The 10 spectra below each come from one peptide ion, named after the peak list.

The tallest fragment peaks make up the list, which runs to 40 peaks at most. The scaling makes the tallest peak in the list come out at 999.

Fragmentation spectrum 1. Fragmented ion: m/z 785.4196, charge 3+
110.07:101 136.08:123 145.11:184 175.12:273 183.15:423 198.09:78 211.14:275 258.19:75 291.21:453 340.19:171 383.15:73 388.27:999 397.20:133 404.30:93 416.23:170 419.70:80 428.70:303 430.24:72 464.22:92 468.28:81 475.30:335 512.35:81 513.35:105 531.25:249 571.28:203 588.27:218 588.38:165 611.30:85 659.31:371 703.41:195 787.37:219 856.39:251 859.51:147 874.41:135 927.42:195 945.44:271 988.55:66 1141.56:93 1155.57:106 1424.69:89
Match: [iTRAQ4plex]-AAEN[Deamidated]GAQSAPLPLEGVDISPK[iTRAQ4plex] as its M+1 isotope, 90%
Modifications: an iTRAQ 4-plex tag on the N-terminus, deamidation on N4 and an iTRAQ 4-plex tag on K21
Elemental formula: C97[13C]6H169N25[15N]2O35
Matched peaks: 291.21: y1+; 388.27: y2+; 475.30: y3+; 588.38: y4+; 703.41: y5+; 859.51: y7+; 988.55: y8+; 416.23: b3+; 531.25: b4+; 588.27: b5+; 659.31: b6+; 787.37: b7+; 874.41: b8+; 945.44: b9+; 1155.57: b11+; 856.39: b8-H2O+; 927.42: b9-H2O+; 183.15: internal PL-CO; 211.14: internal PL; 340.19: internal PLE; 611.30: internal PLEGVD; 145.11: intact tag

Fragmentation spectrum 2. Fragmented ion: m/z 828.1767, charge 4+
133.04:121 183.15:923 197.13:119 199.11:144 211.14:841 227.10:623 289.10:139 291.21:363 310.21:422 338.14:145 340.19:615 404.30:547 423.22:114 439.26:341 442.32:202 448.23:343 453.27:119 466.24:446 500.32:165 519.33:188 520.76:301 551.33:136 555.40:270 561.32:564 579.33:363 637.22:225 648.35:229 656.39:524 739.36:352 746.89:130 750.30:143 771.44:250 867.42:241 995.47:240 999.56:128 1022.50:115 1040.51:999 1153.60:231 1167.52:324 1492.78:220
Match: [iTRAQ4plex]-YASIC[Carbamidomethyl]QQN[Deamidated]GIVPIVEPEILPDGDHDLK[iTRAQ4plex], 95%
Modifications: an iTRAQ 4-plex tag on the N-terminus, carbamidomethylation on C5, deamidation on N8 and an iTRAQ 4-plex tag on K27
Elemental formula: C141[13C]6H233N35[15N]2O47S
Matched peaks: 291.21: y1+; 404.30: y2+; 519.33: y3+; 656.39: y4+; 1040.51: y8+; 520.76: y8++; 1153.60: y9+; 1492.78: y12+; 746.89: y12++; 466.24: b3+; 579.33: b4+; 739.36: b5+; 867.42: b6+; 995.47: b7+; 1167.52: b9+; 1022.50: y8-H2O+; 448.23: b3-H2O+; 561.32: b4-H2O+; 551.33: a4+; 183.15: internal PI-CO; 197.13: internal VP; 199.11: internal EP-CO; 211.14: internal PI; 227.10: internal EP; 289.10: internal C[Carbamidomethyl]Q; 310.21: internal IVP; 340.19: internal PEI; 439.26: internal PIVE; 453.27: internal PEIL; 637.22: internal PDGDHD; 133.04: C(cam) immonium

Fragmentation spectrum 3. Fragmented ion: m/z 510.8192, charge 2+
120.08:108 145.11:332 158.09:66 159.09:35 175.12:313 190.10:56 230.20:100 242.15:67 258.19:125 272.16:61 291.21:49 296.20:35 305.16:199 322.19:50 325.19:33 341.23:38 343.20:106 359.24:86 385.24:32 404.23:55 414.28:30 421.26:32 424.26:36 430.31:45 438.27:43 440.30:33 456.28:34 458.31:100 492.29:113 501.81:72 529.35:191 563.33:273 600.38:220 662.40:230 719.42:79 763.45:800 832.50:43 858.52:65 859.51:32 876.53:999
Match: [iTRAQ4plex]-LTVAAVFR, 99%
Modifications: an iTRAQ 4-plex tag on the N-terminus
Elemental formula: C45[13C]3H81N12[15N]O11
Matched peaks: 175.12: y1+; 322.19: y2+; 421.26: y3+; 492.29: y4+; 563.33: y5+; 662.40: y6+; 763.45: y7+; 258.19: b1+; 359.24: b2+; 458.31: b3+; 529.35: b4+; 600.38: b5+; 158.09: y1-NH3+; 305.16: y2-NH3+; 404.23: y3-NH3+; 341.23: b2-H2O+; 440.30: b3-H2O+; 230.20: a1+; 430.31: a3+; 501.81: precursor-H2O++; 242.15: internal VAA; 272.16: internal TVA; 343.20: internal TVAA; 120.08: F immonium; 145.11: intact tag

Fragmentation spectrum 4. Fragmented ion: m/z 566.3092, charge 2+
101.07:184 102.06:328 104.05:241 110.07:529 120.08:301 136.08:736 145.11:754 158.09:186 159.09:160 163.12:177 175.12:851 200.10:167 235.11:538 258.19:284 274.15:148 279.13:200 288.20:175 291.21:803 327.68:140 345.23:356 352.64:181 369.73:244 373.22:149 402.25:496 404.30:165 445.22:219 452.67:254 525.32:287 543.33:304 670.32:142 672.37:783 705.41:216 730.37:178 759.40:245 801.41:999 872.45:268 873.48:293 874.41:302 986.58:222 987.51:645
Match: [iTRAQ4plex]-IDEIDAVGR, 98%
Modifications: an iTRAQ 4-plex tag on the N-terminus
Elemental formula: C45[13C]3H82N13[15N]O17
Matched peaks: 175.12: y1+; 402.25: y4+; 759.40: y7+; 258.19: b1+; 373.22: b2+; 730.37: b5+; 801.41: b6+; 158.09: y1-NH3+; 345.23: a2+; 102.06: E immonium; 145.11: intact tag

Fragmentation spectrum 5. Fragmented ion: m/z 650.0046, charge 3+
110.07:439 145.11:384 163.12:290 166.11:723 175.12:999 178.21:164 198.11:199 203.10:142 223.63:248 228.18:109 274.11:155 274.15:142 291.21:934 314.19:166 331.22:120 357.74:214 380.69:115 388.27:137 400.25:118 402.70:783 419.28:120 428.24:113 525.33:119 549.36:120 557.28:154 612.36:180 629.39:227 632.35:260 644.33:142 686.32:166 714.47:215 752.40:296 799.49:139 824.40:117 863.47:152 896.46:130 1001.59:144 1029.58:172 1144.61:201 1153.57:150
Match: [iTRAQ4plex]-RLQSIGTEN[Deamidated]TEENRR, 95%
Modifications: an iTRAQ 4-plex tag on the N-terminus and deamidation on N9
Elemental formula: C75[13C]3H134N27[15N]O30
Matched peaks: 175.12: y1+; 331.22: y2+; 166.11: y2++; 402.70: y6++; 824.40: y14++; 629.39: b4+; 799.49: b6+; 400.25: b6++; 1029.58: b8+; 1144.61: b9+; 314.19: y2-NH3+; 428.24: y3-NH3+; 557.28: y4-NH3+; 686.32: y5-NH3+; 525.33: b3-NH3+; 612.36: b4-NH3+; 1001.59: a8+; 644.33: precursor-NH3+++; 145.11: intact tag

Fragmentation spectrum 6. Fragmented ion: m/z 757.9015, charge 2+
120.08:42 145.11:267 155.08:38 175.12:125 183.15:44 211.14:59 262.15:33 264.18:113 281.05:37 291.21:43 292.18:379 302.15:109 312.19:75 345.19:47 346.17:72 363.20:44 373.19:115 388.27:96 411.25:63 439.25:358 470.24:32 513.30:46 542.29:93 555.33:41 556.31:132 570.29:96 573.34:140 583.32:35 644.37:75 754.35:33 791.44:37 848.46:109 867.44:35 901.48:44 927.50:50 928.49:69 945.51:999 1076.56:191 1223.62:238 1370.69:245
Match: [iTRAQ4plex]-FFMPGFAPLTSR, 99%
Modifications: an iTRAQ 4-plex tag on the N-terminus
Elemental formula: C70[13C]3H107N16[15N]O16S
Matched peaks: 175.12: y1+; 262.15: y2+; 363.20: y3+; 573.34: y5+; 644.37: y6+; 791.44: y7+; 848.46: y8+; 945.51: y9+; 1076.56: y10+; 1223.62: y11+; 292.18: b1+; 439.25: b2+; 570.29: b3+; 345.19: y3-H2O+; 346.17: y3-NH3+; 555.33: y5-H2O+; 556.31: y5-NH3+; 927.50: y9-H2O+; 928.49: y9-NH3+; 264.18: a1+; 411.25: a2+; 542.29: a3+; 155.08: internal PG; 183.15: internal PL-CO; 211.14: internal PL; 302.15: internal PGF; 312.19: internal PLT; 373.19: internal PGFA; 470.24: internal PGFAP; 583.32: internal PGFAPL; 120.08: F immonium; 145.11: intact tag

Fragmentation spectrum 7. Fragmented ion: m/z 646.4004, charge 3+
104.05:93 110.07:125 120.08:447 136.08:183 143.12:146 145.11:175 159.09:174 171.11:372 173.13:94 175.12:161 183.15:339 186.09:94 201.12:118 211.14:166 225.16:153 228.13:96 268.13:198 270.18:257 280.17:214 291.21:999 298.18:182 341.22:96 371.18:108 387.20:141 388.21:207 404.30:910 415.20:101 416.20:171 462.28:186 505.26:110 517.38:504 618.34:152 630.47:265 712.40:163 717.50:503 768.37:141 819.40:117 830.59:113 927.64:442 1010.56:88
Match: VAVLGASGGIGQPLSLLLK[iTRAQ4plex], 99%
Modifications: an iTRAQ 4-plex tag on K19
Elemental formula: C86[13C]3H157N22[15N]O24
Matched peaks: 291.21: y1+; 404.30: y2+; 517.38: y3+; 630.47: y4+; 717.50: y5+; 830.59: y6+; 927.64: y7+; 171.11: b2+; 270.18: b3+; 712.40: b9+; 1010.56: b12+; 143.12: a2+; 173.13: internal LS-CO; 183.15: internal PL-CO; 186.09: internal GQ; 201.12: internal LS; 211.14: internal PL; 228.13: internal GGI; 280.17: internal PLS-H2O; 298.18: internal PLS; 341.22: internal AVLG; 145.11: intact tag

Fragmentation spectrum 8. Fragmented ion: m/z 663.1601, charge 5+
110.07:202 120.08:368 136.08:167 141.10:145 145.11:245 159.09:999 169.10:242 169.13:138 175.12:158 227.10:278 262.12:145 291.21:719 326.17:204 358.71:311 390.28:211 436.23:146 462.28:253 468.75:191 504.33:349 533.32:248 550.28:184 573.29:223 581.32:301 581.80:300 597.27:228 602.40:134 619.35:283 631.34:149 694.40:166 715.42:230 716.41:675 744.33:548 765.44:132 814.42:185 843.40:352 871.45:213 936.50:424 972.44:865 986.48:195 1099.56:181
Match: [iTRAQ4plex]-HIADLAGNPEVILPVPAFNVIN[Deamidated]GGSHAGNK[iTRAQ4plex] as its M+1 isotope, 90%
Modifications: an iTRAQ 4-plex tag on the N-terminus, deamidation on N22 and an iTRAQ 4-plex tag on K30
Elemental formula: C143[13C]6H236N40[15N]2O43
Matched peaks: 291.21: y1+; 462.28: y3+; 533.32: y4+; 814.42: y7+; 871.45: y8+; 436.23: y8++; 986.48: y9+; 1099.56: y10+; 550.28: y10++; 581.32: b4+; 694.40: b5+; 765.44: b6+; 936.50: b8+; 468.75: b8++; 581.80: b10++; 631.34: b11++; 573.29: b10-NH3++; 141.10: internal PA-CO; 169.10: internal PA; 227.10: internal PE; 262.12: internal FN; 326.17: internal PEV; 110.07: H immonium; 120.08: F immonium; 145.11: intact tag

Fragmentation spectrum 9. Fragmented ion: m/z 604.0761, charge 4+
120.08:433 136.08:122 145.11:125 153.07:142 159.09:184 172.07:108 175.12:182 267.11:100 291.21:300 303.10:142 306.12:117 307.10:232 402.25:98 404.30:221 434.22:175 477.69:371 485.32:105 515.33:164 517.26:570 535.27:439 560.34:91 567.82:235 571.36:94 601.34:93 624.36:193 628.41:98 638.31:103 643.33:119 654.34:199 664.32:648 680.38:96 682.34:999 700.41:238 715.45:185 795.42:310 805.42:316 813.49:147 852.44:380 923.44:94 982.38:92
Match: [iTRAQ4plex]-AWSATFDELIGK[iTRAQ4plex]PIGEFSR as its M+1 isotope, 90%
Modifications: an iTRAQ 4-plex tag on the N-terminus and an iTRAQ 4-plex tag on K12
Elemental formula: C106[13C]6H170N26[15N]2O31
Matched peaks: 175.12: y1+; 805.42: y7+; 567.82: y9++; 624.36: y10++; 923.44: b7+; 643.33: b5-H2O+; 120.08: F immonium; 159.09: W immonium; 145.11: intact tag

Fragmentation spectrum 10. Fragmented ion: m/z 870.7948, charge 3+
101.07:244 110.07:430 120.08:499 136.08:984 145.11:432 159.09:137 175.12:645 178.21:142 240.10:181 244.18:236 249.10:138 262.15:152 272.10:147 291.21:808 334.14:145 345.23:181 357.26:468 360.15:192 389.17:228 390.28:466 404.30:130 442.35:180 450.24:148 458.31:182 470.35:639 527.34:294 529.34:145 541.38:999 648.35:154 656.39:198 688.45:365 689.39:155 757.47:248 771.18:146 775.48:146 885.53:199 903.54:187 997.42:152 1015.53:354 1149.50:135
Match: [iTRAQ4plex]-VLIAFSQYLQQC[Carbamidomethyl]PFDEHVK[iTRAQ4plex], 99%
Modifications: an iTRAQ 4-plex tag on the N-terminus, carbamidomethylation on C12 and an iTRAQ 4-plex tag on K19
Elemental formula: C115[13C]6H184N28[15N]2O32S
Matched peaks: 291.21: y1+; 390.28: y2+; 527.34: y3+; 656.39: y4+; 1015.53: y7+; 244.18: b1+; 357.26: b2+; 470.35: b3+; 541.38: b4+; 688.45: b5+; 775.48: b6+; 903.54: b7+; 757.47: b6-H2O+; 885.53: b7-H2O+; 442.35: a3+; 360.15: internal PFD; 101.07: Q immonium; 110.07: H immonium; 120.08: F immonium; 136.08: Y immonium; 145.11: intact tag

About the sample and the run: Origin (species): Mus musculus. The sample: material: sperm; itraq mix: Cmtm4 knockout and wild type. The peptides result from digestion with trypsin. Which instrument? Q Exactive.